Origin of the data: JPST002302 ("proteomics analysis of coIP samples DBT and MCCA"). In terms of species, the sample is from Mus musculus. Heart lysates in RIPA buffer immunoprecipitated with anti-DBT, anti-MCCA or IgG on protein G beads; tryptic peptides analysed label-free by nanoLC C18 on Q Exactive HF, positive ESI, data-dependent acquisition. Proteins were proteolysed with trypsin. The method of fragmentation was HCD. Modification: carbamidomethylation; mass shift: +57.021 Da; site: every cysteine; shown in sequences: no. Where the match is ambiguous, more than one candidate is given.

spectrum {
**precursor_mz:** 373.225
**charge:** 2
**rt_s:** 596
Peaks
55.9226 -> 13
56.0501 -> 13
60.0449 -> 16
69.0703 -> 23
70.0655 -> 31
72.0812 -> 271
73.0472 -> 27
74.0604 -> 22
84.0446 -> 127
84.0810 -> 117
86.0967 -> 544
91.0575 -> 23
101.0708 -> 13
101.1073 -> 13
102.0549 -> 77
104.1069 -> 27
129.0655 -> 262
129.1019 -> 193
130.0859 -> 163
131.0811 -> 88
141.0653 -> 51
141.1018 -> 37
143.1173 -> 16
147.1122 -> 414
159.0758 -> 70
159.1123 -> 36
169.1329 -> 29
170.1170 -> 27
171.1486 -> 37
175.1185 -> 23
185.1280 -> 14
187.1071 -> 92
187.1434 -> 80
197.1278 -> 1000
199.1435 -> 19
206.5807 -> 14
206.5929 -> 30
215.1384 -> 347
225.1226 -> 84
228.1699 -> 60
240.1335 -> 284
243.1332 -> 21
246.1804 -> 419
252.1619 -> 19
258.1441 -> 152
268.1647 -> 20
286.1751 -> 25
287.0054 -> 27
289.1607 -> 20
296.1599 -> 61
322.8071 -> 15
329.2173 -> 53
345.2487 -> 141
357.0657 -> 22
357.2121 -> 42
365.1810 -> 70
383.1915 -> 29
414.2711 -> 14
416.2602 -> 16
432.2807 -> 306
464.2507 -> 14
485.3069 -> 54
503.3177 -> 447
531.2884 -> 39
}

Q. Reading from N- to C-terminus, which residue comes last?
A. Lysine (K).

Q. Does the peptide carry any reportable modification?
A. Nope.

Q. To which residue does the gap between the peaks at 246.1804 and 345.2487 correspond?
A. Observed difference: 99.0683. Matching residue: valine (V). Residue mass: 99.0684.

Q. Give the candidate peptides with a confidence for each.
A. EIASVVK
Reliability: 0.99
Close rivals: none

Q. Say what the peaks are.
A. 60.0449 (immonium S); 72.0812 (immonium V); 84.0446 (immonium E-18); 84.0810 (immonium K-17); 86.0967 (immonium L/I); 101.1073 (immonium K); 102.0549 (a_1); 129.1019 (y_1-18); 130.0859 (y_1-17); 131.0811 (internal-AS-28); 141.0653 (internal-AS-18); 147.1122 (y_1); 159.0758 (internal-AS); 159.1123 (internal-SV-28); 171.1486 (internal-VV-28); 185.1280 (internal-IA); 187.1071 (internal-SV); 199.1435 (internal-VV); 215.1384 (a_2); 225.1226 (b_2-18); 228.1699 (y_2-18); 240.1335 (internal-ASV-18); 243.1332 (b_2); 246.1804 (y_2); 252.1619 (y_5^2+); 258.1441 (internal-ASV); 286.1751 (a_3); 296.1599 (b_3-18); 345.2487 (y_3); 357.2121 (internal-ASVV); 383.1915 (b_4-18); 414.2711 (y_4-18); 432.2807 (y_4); 485.3069 (y_5-18); 503.3177 (y_5)

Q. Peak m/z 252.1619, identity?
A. m/z 252.1619 is labelled y_5^2+, which refers to the last 5 residues (ASVVK), charge 2+.